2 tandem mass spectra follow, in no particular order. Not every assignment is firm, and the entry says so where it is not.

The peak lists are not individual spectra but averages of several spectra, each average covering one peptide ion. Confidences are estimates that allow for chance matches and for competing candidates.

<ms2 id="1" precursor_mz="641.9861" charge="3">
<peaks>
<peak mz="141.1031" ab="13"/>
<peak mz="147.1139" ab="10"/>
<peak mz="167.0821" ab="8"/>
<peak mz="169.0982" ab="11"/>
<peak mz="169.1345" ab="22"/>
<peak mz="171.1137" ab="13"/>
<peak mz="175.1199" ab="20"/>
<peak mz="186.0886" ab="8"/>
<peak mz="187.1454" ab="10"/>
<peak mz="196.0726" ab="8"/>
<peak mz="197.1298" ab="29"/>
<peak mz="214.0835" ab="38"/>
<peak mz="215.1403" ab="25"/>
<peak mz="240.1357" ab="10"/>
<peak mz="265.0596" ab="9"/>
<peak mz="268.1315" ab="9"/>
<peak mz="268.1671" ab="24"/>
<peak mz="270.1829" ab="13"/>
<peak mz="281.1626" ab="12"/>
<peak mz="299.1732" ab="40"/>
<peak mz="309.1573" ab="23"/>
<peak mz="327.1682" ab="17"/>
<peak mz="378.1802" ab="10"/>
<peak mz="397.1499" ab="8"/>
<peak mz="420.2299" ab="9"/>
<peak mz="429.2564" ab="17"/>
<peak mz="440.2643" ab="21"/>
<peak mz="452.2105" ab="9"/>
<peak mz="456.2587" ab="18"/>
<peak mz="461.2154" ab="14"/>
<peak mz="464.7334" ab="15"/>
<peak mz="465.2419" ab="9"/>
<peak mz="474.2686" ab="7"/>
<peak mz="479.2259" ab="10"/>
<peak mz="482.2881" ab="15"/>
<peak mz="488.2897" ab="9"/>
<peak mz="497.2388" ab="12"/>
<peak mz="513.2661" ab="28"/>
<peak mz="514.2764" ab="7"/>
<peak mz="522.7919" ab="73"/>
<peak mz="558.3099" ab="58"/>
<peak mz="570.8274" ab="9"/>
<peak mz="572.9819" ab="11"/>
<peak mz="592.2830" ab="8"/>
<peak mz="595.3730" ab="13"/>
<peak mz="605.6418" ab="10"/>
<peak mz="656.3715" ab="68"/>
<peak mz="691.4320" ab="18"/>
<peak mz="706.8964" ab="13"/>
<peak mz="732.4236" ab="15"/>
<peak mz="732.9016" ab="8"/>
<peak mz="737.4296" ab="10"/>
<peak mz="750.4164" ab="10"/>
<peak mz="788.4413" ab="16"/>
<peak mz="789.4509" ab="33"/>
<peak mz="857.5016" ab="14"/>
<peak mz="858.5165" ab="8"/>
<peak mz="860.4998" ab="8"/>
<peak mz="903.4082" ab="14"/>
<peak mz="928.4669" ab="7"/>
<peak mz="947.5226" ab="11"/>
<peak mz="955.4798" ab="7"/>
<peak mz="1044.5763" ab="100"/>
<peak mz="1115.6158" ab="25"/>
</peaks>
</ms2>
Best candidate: SS(+79.97)GLSTPVAPSAGHLAHVR (0.55); alternatively S(+79.97)SGLSTPVAPSAGHLAHVR (0.40)
Fragment assignments, taking the likeliest candidate: {"y1": 175.1199, "y4": 482.2881, "y5": 595.3730, "y6": 732.4236, "y7": 789.4509, "y8": 860.4998, "y9": 947.5226, "y9++": 474.2686, "y10": 1044.5763, "y10++": 522.7919, "y11": 1115.6158, "y11++": 558.3099, "y13++": 656.3715, "y14++": 706.8964, "y15++": 750.4164, "y10-NH3++": 514.2764, "b3-H3PO4": 214.0835, "b4-H3PO4": 327.1682, "internal AP-CO": 141.1031, "internal AP": 169.0982, "internal PV-CO": 169.1345, "internal GL": 171.1137, "internal PV": 197.1298, "internal PVA": 268.1671}

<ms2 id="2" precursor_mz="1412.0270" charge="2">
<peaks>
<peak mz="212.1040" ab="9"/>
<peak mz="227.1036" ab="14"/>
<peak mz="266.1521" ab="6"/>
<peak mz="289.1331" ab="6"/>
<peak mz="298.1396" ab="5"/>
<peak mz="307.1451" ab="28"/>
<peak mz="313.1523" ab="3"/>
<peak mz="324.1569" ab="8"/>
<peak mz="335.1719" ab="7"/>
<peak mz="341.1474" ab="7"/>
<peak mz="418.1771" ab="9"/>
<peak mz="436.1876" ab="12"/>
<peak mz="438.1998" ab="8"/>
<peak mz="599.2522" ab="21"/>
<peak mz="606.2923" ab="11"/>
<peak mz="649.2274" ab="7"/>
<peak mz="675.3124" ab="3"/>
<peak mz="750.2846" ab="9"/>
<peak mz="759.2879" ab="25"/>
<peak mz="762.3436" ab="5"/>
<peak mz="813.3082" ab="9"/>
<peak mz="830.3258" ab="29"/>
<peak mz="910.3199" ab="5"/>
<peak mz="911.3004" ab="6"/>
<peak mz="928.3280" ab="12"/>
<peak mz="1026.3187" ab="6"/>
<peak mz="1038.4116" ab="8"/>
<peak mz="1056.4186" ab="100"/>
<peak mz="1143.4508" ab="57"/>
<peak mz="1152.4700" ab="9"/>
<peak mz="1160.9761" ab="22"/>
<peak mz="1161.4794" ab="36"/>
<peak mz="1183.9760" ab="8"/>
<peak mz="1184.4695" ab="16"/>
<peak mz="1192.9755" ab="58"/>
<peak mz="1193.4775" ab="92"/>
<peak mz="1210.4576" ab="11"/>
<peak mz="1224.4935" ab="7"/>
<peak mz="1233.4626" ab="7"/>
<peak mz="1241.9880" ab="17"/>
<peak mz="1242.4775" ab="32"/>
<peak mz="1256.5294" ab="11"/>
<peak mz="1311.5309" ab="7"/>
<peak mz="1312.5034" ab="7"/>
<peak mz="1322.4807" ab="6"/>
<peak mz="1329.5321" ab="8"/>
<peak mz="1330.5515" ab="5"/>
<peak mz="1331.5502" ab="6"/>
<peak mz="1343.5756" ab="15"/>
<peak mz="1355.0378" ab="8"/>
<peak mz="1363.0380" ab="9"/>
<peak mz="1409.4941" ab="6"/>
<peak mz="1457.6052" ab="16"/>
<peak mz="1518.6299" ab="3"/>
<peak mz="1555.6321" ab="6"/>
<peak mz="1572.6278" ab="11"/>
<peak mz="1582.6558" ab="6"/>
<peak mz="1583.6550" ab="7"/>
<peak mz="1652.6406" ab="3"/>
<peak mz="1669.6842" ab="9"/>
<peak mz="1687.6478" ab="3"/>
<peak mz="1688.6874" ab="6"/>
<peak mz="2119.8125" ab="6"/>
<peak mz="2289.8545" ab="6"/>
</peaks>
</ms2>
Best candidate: GGPEPPASS(+79.97)EM(+15.99)DDNSLSPEAC(+57.02)YEC(+57.02)K (0.55); alternatively GGPEPPAS(+79.97)SEM(+15.99)DDNSLSPEAC(+57.02)YEC(+57.02)K (0.45)
Fragment assignments, taking the likeliest candidate: {"y2": 307.1451, "y3": 436.1876, "y4": 599.2522, "y5": 759.2879, "y6": 830.3258, "y8": 1056.4186, "y9": 1143.4508, "y10": 1256.5294, "y11": 1343.5756, "y12": 1457.6052, "y13": 1572.6278, "y14": 1687.6478, "y21++": 1241.9880, "y23++": 1355.0378, "b3": 212.1040, "b4": 341.1474, "b5": 438.1998, "b7": 606.2923, "y2-H2O": 289.1331, "y3-H2O": 418.1771, "y6-NH3": 813.3082, "y13-NH3": 1555.6321, "y18-H3PO4": 2119.8125, "y21-H3PO4++": 1192.9755, "y21-NH3++": 1233.4626, "b8-H2O": 675.3124, "b9-H3PO4": 762.3436, "b11-H3PO4": 1038.4116, "b16-H3PO4": 1582.6558, "b17-H3PO4": 1669.6842, "b22-H3PO4": 2289.8545, "a4": 313.1523, "p-H3PO4++": 1363.0380, "internal PE": 227.1036, "internal PPA": 266.1521, "internal PEA": 298.1396, "internal PEP": 324.1569, "internal PPASS(+79.97)E": 649.2274, "internal PEAC(+57.02)YE": 750.2846, "y21-H3PO4++ isotope": 1193.4775, "y21++ isotope": 1242.4775, "b16-H3PO4 isotope": 1583.6550}

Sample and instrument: The sample under study is from Mus musculus. The data were collected using HCD fragmentation.